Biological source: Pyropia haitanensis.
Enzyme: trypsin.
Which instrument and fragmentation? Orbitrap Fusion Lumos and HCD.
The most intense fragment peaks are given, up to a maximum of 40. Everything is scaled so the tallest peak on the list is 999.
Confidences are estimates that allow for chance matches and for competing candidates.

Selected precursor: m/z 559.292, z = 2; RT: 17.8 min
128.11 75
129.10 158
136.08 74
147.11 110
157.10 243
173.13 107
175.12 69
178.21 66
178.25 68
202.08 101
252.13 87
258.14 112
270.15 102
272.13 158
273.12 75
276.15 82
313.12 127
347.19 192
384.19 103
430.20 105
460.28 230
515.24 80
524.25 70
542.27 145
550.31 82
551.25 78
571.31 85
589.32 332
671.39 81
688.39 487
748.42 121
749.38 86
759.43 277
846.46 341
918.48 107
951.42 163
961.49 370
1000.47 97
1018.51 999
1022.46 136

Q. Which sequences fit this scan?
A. VGDSAVELAEK - secure, 99%

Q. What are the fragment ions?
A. a2+ at 129.10, y1+ at 147.11, b2+ at 157.10, y2-H2O+ at 258.14, b3+ at 272.13, y2+ at 276.15, y3+ at 347.19, b5+ at 430.20, y4+ at 460.28, y5-H2O+ at 571.31, y5+ at 589.32, y6+ at 688.39, y7+ at 759.43, y8+ at 846.46, y9+ at 961.49, y10+ at 1018.51

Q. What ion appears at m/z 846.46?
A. What appears at m/z 846.46 is y8+, namely the last 8 residues (SAVELAEK), charge 1+.

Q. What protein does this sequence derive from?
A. Uncharacterized protein (I4F81_006651, A0ACC3C2B5, Pyropia yezoensis), residues 230 to 240.

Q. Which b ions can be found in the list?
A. b2, b3 and b5.